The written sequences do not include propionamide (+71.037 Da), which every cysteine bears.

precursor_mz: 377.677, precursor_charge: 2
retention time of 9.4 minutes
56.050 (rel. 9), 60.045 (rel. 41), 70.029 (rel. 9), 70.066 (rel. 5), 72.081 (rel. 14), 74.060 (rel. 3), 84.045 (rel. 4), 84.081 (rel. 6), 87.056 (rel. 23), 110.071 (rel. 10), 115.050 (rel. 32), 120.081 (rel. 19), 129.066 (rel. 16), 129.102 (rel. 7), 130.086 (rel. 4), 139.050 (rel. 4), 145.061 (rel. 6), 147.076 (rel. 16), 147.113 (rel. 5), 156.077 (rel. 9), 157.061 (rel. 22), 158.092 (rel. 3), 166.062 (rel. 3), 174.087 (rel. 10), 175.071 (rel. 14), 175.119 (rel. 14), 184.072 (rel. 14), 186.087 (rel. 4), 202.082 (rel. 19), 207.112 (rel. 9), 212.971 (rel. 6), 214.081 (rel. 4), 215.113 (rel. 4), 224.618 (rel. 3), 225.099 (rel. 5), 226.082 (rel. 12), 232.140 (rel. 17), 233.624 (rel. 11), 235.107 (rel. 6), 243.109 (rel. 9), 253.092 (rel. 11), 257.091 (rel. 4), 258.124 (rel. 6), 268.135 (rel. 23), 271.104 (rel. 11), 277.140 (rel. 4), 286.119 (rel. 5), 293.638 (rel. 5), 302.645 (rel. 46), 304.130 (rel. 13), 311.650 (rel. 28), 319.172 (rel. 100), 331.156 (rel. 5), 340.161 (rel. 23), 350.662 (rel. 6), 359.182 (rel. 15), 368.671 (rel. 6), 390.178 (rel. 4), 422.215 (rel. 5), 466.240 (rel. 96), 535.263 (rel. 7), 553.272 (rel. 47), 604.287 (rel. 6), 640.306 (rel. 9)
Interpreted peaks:
175.119 y1 +R
232.140 y2 +G
319.172 y3 +S
466.240 y4 +F
233.624 y4++
553.272 y5 +S
277.140 y5++
640.306 y6 +S
115.050 b2 +GG
202.082 b3 +S
158.092 y1-NH3
215.113 y2-NH3
224.618 y4-H2O++
535.263 y5-H2O
268.135 y5-H2O++
311.650 y6-H2O++
340.161 y7-H2O++
184.072 b3-H2O
271.104 b4-H2O
87.056 a2
174.087 a3
368.671 precursor-H2O++
145.061 internal GS
147.076 internal SS-CO
157.061 internal SS-H2O
175.071 internal SS
207.112 internal SF-CO
235.107 internal SF
60.045 immonium S
120.081 immonium F
Putative peptide: GGSSFSGR, 0.99
PTMs: none
Chemical formula: C30H47N11O12
Theoretical neutral mass: 753.3406 Da
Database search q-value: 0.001

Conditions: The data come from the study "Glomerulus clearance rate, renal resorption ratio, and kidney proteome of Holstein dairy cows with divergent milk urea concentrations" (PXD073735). Species of origin: Bos taurus. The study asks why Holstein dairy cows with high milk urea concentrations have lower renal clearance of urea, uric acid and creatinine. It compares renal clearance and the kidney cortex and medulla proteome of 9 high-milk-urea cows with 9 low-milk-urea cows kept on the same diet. Conditions of this sample: strain: German Holstein; material: kidney cortex and medulla; medium: total mixed ration, 15% crude protein. The proteins had been digested by trypsin. MS/MS acquired on Q Exactive HF.